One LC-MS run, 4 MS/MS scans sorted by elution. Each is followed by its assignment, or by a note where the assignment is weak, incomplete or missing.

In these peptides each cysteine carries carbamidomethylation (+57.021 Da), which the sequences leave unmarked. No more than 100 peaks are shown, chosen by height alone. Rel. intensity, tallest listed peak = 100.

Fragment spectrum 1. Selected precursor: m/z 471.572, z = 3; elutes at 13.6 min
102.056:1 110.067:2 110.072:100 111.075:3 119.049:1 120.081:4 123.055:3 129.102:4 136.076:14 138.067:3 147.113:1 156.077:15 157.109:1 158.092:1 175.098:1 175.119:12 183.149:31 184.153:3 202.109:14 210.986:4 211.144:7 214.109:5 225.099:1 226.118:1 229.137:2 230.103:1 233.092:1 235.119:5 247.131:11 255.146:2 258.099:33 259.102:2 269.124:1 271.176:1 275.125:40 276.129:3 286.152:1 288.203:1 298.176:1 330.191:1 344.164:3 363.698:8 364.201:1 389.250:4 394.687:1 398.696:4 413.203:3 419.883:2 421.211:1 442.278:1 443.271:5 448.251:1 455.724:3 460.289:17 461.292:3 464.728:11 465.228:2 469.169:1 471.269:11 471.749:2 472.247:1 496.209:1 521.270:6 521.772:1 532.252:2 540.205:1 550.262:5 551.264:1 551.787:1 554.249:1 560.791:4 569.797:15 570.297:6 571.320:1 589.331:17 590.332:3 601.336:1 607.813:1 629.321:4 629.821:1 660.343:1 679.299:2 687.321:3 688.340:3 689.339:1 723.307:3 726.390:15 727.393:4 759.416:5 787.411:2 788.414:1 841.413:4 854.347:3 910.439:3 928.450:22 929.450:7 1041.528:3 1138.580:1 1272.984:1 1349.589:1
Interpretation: HHPISDHEATLR (prob. 0.50); alternatively HHPLSDHEATLR (prob. 0.50)
Mass alone cannot separate the I and L versions.
Observed mass: 1411.694 Da
Assigned peaks (first sequence):
175.119,y1+
288.203,y2+
389.250,y3+
460.289,y4+
589.331,y5+
726.390,y6+
363.698,y6++
841.413,y7+
421.211,y7++
928.450,y8+
464.728,y8++
1041.528,y9+
521.270,y9++
1138.580,y10+
569.797,y10++
275.125,b2+
138.067,b2++
687.321,b6+
344.164,b6++
157.109,y1-H2O+
158.092,y1-NH3+
271.176,y2-NH3+
442.278,y4-H2O+
571.320,y5-H2O+
910.439,y8-H2O+
455.724,y8-H2O++
560.791,y10-H2O++
629.321,y11-H2O++
554.249,b10-H2O++
247.131,a2+
183.149,PI-CO internal
211.144,PI internal
235.119,HP internal
298.176,PIS internal
413.203,PISD internal
469.169,SDHE internal
550.262,PISDH internal
102.056,imm. E
110.072,imm. H
111.075,imm. H isotope
184.153,PI-CO internal isotope
276.129,b2+ isotope
364.201,y6++ isotope
461.292,y4+ isotope
465.228,y8++ isotope
521.772,y9++ isotope
551.264,PISDH internal isotope
570.297,y10++ isotope
590.332,y5+ isotope
629.821,y11-H2O++ isotope
727.393,y6+ isotope
929.450,y8+ isotope

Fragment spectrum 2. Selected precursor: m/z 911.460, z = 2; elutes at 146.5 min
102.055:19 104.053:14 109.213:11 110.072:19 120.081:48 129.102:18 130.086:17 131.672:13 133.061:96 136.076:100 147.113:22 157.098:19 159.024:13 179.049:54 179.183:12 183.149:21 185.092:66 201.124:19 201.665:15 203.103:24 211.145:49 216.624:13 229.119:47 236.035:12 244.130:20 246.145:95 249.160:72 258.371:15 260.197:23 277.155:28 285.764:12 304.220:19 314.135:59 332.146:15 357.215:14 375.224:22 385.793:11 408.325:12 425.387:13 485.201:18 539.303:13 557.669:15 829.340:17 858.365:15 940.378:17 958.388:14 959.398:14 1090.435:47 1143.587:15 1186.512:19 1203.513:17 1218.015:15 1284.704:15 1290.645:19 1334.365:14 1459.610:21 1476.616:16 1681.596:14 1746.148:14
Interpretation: TTEVTFDTPDLDINLK (prob. 0.90)
Molecular formula: C80H128N18O30
Monoisotopic mass: 1820.9044 Da
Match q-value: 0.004
Protein: Integrin alpha-6 (ITGA6, P23229)
Observed mass: 1820.905 Da
Assigned peaks:
147.113,y1+
260.197,y2+
1143.587,y10+
1290.645,y11+
203.103,b2+
332.146,b3+
129.102,y1-H2O+
130.086,y1-NH3+
357.215,y3-NH3+
185.092,b2-H2O+
314.135,b3-H2O+
102.055,imm. E
120.081,imm. F

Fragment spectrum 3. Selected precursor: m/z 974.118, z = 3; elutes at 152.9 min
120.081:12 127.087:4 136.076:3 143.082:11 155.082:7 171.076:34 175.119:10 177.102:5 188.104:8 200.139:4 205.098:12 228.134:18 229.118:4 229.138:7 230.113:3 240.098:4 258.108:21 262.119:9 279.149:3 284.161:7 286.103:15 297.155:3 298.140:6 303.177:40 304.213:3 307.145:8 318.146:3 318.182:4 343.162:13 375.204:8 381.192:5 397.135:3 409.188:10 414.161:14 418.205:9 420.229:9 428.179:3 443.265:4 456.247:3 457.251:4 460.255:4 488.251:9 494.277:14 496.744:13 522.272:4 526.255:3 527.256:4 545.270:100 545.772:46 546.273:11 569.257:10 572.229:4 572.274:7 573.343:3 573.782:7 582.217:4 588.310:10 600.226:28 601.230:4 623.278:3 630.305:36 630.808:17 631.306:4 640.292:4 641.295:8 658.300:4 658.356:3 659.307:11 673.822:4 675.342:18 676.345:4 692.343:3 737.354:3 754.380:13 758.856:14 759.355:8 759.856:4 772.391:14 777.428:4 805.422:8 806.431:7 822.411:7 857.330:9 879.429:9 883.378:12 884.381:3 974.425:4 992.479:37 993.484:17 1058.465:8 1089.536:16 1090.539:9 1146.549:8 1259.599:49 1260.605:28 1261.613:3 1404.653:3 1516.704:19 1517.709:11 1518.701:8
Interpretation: GFIGFP[Oxidation]GLP[Oxidation]GDQGEP[Oxidation]GSP[Oxidation]GPP[Oxidation]GFSGIDGAR (prob. 0.75)
Observed mass: 2919.332 Da
Assigned peaks:
175.119,y1+
303.177,y3+
418.205,y4+
588.310,y6+
675.342,y7+
822.411,y8+
879.429,y9+
992.479,y10+
496.744,y10++
1089.536,y11+
545.270,y11++
1146.549,y12+
573.782,y12++
1259.599,y13+
630.305,y13++
673.822,y14++
1516.704,y16+
758.856,y16++
1058.465,y22++
205.098,b2+
318.182,b3+
375.204,b4+
522.272,b5+
692.343,b7+
805.422,b8+
1404.653,b14+
177.102,a2+
494.277,a5+
777.428,a8+
127.087,GP-CO internal
143.082,P[Oxidation]G-CO internal
155.082,GP internal
171.076,P[Oxidation]G internal
229.118,ID internal
240.098,P[Oxidation]GS-H2O internal
258.108,P[Oxidation]GS internal
284.161,P[Oxidation]GL internal
286.103,P[Oxidation]GD internal
318.146,GFP[Oxidation] internal
343.162,GIDG internal
414.161,P[Oxidation]GDQ internal
428.179,QGEP[Oxidation] internal
569.257,P[Oxidation]GLP[Oxidation]GD internal
600.226,P[Oxidation]GDQGE internal
120.081,imm. F
545.772,y11++ isotope
546.273,y11++ 2nd isotope
601.230,P[Oxidation]GDQGE internal isotope
630.808,y13++ isotope
631.306,y13++ 2nd isotope
676.345,y7+ isotope
759.355,y16++ isotope
759.856,y16++ 2nd isotope
806.431,b8+ isotope
993.484,y10+ isotope
1090.539,y11+ isotope
1260.605,y13+ isotope
1261.613,y13+ 2nd isotope
1517.709,y16+ isotope
1518.701,y16+ 2nd isotope

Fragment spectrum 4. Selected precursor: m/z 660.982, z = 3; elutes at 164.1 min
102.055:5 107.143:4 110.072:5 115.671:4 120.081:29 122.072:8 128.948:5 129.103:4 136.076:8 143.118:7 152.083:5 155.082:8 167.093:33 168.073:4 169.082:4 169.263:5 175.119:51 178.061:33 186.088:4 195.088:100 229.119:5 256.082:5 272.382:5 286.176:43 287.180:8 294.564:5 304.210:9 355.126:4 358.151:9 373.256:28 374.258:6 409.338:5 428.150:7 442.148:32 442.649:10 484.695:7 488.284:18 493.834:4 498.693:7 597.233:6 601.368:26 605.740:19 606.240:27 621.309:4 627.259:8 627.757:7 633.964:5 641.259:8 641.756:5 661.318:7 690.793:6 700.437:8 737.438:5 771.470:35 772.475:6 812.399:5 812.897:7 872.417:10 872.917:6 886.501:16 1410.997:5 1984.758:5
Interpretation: GHYTEGAELVDAVLDVVR with a calcium ion in place of two protons (+37.947 Da) (unlocalised) (prob. 0.90)
Observed mass: 1979.924 Da
Assigned peaks:
175.119,y1+
373.256,y3+
488.284,y4+
601.368,y5+
700.437,y6+
771.470,y7+
886.501,y8+
812.399,y15++
195.088,b2+
358.151,b3+
442.148,b8++
498.693,b9++
605.740,b11++
641.259,b12++
690.793,b13++
167.093,a2+
229.119,LD internal
102.055,imm. E
110.072,imm. H
136.076,imm. Y
374.258,y3+ isotope
442.649,b8++ isotope
606.240,b11++ isotope
641.756,b12++ isotope
772.475,y7+ isotope
812.897,y15++ isotope

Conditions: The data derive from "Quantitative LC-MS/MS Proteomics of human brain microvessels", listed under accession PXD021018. The sample comes from Homo sapiens. Sample details: material: brain microvessels; extract: tryptic peptides (FASP). The peptides come from proteins digested with trypsin. The peptide ions were fragmented by HCD; the mass spectrometer was Q Exactive HF.